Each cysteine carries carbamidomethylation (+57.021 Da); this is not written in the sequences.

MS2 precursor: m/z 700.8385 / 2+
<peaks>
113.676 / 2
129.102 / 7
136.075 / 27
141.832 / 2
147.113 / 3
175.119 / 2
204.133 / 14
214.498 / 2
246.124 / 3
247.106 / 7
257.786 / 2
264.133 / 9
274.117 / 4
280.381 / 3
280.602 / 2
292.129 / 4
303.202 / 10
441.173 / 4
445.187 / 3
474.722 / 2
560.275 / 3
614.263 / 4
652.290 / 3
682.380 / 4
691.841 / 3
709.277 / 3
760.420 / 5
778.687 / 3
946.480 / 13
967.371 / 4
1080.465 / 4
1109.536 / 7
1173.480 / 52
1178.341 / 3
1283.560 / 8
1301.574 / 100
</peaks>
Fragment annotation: 147.113 = y1, 204.133 = y2, 303.202 = y3, 760.420 = y7, 946.480 = y9, 1109.536 = y10, 292.129 = b2, 129.102 = y1-H2O, 274.117 = b2-H2O, 967.371 = b8-H2O, 1080.465 = b9-H2O, 264.133 = a2, 691.841 = parent-H2O^2+, 136.075 = immonium Y
Suggested sequence: QYYGETNEIVGK [firm, 99%]
PTMs: none | Chemical formula: C62H93N15O22 | Calculated mass: 1399.6620 Da | Precursor mass error: +0.3 ppm | Intensity explained: 34% | Bond coverage: 6 of 11 | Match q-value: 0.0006 | Protein: Triosephosphate isomerase (GSPATT00035829001, A0C7D2) | Location: 100-111 | Protein's organism: Paramecium tetraurelia | Measured neutral mass: 1399.662 Da | Residues whose order the peaks leave open: Q1-Y2, G4-E5, T6-I9

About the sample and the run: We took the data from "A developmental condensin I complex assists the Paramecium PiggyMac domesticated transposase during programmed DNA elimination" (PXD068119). The biological material was derived from Paramecium tetraurelia. Digestion protease: trypsin. Acquisition instrument: timsTOF Pro 2.